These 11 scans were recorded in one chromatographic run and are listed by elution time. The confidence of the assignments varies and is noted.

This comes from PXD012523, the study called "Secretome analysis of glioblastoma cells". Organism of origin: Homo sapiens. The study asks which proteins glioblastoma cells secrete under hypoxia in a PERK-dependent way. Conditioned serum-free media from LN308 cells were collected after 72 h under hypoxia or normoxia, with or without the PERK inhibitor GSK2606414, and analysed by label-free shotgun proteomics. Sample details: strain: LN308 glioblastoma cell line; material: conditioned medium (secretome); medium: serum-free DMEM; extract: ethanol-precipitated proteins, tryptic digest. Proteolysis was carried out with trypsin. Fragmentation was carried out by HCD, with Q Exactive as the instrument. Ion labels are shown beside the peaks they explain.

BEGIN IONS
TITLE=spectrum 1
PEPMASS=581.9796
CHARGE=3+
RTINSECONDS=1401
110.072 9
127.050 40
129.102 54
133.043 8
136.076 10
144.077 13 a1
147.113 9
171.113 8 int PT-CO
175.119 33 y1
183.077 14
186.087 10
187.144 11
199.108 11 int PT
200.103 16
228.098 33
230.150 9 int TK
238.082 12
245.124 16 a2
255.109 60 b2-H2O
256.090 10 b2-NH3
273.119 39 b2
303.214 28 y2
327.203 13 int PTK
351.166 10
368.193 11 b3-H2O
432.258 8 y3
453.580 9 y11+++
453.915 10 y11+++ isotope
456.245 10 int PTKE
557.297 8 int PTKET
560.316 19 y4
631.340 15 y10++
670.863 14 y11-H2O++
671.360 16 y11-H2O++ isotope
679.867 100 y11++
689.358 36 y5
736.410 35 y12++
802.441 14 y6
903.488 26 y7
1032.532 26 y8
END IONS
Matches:
* [Carbamidomethyl]-NTLPTKETIEQEKR (70%)

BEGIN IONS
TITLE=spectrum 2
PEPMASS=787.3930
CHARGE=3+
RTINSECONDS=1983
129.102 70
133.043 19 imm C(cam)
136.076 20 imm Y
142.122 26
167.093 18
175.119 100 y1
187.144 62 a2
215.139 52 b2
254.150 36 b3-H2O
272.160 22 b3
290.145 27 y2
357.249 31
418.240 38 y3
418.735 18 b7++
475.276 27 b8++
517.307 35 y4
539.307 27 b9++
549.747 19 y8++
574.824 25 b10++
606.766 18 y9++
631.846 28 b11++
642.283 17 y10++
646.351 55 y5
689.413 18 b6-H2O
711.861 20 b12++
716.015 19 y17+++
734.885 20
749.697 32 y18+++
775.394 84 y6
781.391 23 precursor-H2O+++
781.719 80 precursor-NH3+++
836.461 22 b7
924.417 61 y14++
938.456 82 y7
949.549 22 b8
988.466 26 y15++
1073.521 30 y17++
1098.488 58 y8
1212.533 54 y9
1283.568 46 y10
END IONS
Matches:
* LTGIKH[Carbamidomethyl]ELQANC[Carbamidomethyl]YEEVKDR (70%)

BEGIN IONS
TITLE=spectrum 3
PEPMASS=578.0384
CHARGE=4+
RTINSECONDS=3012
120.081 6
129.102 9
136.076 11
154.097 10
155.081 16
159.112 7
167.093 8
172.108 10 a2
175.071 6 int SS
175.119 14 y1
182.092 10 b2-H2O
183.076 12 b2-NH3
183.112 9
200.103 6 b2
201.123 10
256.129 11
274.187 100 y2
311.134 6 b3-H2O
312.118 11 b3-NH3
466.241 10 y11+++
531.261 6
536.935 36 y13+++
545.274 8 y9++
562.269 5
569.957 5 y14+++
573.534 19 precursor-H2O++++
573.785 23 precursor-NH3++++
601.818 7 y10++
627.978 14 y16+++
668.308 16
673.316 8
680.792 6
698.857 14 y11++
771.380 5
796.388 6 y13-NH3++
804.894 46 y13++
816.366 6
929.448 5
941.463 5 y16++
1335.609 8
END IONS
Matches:
* QAEVSSVPDH[Carbamidomethyl]LTSC[Carbamidomethyl]VRPDVR (40%)

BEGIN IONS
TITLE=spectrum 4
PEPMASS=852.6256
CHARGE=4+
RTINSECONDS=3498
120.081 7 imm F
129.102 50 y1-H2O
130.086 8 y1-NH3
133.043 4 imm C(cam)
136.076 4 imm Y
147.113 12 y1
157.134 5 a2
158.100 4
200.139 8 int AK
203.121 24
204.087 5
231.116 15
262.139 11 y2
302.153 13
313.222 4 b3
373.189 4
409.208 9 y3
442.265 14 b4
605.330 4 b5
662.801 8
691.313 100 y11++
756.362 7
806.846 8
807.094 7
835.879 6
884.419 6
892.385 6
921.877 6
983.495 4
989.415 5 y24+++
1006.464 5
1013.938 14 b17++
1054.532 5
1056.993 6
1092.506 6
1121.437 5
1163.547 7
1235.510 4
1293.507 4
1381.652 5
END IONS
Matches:
* LAKEYEATLEEC[Carbamidomethyl]C[Carbamidomethyl]AKDDPH[Carbamidomethyl]AC[Carbamidomethyl]YSTVFDK (35%)

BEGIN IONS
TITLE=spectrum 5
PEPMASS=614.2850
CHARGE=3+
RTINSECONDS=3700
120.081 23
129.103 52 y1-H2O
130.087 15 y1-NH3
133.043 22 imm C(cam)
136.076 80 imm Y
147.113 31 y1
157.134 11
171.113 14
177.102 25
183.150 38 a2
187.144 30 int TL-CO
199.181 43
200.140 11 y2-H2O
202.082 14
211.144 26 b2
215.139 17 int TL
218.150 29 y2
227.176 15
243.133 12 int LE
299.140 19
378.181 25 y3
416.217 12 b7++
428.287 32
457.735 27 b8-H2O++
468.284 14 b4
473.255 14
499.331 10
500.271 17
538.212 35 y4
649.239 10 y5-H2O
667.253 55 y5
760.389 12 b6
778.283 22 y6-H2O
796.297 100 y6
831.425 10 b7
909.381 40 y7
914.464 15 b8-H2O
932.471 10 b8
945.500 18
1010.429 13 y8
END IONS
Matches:
* [Delta:H(2)C(2)]-LAKEYEATLEEC[Carbamidomethyl]C[Carbamidomethyl]AK (80%)

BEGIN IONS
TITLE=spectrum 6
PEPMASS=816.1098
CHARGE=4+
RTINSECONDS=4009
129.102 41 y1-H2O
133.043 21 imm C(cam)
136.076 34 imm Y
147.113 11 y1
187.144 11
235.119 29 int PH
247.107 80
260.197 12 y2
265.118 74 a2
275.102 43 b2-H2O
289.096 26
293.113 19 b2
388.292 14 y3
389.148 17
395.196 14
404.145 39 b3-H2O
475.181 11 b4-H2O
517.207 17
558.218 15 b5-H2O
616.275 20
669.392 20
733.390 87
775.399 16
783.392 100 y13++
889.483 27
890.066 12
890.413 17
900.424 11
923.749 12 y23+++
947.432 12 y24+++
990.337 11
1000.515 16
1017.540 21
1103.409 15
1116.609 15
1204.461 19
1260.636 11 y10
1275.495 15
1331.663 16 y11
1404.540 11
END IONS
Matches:
* EYEAT[Dehydrated]LEEC[Carbamidomethyl]C[Carbamidomethyl]AKDDPHAC[Carbamidomethyl]YSTVFDKLK (20%)
* EYE[Dehydrated]ATLEEC[Carbamidomethyl]C[Carbamidomethyl]AKDDPHAC[Carbamidomethyl]YSTVFDKLK (5%)

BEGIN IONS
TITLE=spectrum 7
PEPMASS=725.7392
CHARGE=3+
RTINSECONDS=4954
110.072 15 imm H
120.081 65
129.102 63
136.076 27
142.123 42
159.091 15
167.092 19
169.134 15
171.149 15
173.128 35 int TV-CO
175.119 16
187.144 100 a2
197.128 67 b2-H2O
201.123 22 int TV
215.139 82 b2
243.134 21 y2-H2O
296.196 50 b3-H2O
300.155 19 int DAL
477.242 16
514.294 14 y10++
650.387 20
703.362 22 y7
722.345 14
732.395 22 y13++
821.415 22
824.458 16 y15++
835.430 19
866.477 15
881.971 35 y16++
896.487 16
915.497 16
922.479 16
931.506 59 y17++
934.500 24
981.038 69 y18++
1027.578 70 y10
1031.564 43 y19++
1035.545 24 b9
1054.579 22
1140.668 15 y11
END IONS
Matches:
* ITVVDALH[Carbamidomethyl]EIPVKKGEGAEL (35%)

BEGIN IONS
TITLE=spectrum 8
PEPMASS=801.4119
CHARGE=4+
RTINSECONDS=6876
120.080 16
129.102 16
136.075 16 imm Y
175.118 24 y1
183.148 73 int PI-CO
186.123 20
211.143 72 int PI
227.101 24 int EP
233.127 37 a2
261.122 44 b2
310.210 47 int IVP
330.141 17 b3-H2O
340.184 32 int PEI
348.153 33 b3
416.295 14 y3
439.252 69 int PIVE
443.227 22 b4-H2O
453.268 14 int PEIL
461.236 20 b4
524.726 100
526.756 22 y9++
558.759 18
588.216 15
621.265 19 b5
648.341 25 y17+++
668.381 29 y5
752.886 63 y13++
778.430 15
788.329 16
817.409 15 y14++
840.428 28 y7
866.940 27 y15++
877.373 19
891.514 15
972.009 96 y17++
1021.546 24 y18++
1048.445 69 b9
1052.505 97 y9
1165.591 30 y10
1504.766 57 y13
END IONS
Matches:
* [Delta:H(2)C(2)]-YASIC[Carbamidomethyl]QQNGIVPIVEPEILPDGDHDLKR (90%)
Error: +1.8 ppm | Matched intensity: 82% | Bond coverage: 16 of 27 | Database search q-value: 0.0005 | Order taken from the database: Y1-A2, Q6-G9, P12-I13, P16-I18, P20-D21, G22-D23, H24-D25, L26-K27

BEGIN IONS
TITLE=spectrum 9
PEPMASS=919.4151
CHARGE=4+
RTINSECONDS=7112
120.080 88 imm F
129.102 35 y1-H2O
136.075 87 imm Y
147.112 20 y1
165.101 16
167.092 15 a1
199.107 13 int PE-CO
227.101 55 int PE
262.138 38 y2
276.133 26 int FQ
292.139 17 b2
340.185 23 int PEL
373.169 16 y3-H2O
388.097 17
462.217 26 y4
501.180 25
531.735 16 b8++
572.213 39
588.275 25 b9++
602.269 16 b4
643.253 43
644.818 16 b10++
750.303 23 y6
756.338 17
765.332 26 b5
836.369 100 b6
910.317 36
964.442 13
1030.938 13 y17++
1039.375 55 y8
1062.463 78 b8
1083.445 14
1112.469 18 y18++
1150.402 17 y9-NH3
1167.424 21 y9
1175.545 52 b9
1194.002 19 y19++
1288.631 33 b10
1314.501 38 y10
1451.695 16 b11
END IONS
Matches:
* H[Carbamidomethyl]PYFYAPELLYYANKYNGVFQEC[Carbamidomethyl]C[Carbamidomethyl]QAEDK (70%)

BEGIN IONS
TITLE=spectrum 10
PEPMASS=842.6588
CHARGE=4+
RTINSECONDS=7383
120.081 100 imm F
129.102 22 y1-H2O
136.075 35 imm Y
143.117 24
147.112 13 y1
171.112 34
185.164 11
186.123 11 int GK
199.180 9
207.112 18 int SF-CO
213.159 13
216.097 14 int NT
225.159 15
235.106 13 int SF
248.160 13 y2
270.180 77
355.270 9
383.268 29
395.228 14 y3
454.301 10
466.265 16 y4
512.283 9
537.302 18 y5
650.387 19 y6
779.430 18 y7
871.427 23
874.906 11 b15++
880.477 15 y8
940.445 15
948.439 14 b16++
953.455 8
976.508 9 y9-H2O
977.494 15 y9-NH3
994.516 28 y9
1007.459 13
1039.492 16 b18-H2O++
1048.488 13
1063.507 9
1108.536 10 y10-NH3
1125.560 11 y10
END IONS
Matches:
* [Carbamidomethyl]-YAGKDGYNYTLSKTEFLSFMNTELAAFTK (20%)
* YAGK[Carbamidomethyl]DGYNYTLSKTEFLSFMNTELAAFTK (20%)
* YAGKDGYNYTLSK[Carbamidomethyl]TEFLSFMNTELAAFTK (20%)
* YAGKDGYNYTLSKTE[Carbamidomethyl]FLSFMNTELAAFTK (5%)

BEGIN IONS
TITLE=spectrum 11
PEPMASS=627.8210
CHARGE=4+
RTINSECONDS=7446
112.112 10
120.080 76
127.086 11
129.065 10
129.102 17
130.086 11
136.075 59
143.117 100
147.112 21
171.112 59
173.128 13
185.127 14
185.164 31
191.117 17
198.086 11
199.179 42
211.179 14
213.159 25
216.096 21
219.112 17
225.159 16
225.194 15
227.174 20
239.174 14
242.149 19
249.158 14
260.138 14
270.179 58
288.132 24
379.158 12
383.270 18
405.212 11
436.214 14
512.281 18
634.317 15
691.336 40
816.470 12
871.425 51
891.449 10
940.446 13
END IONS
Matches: unassigned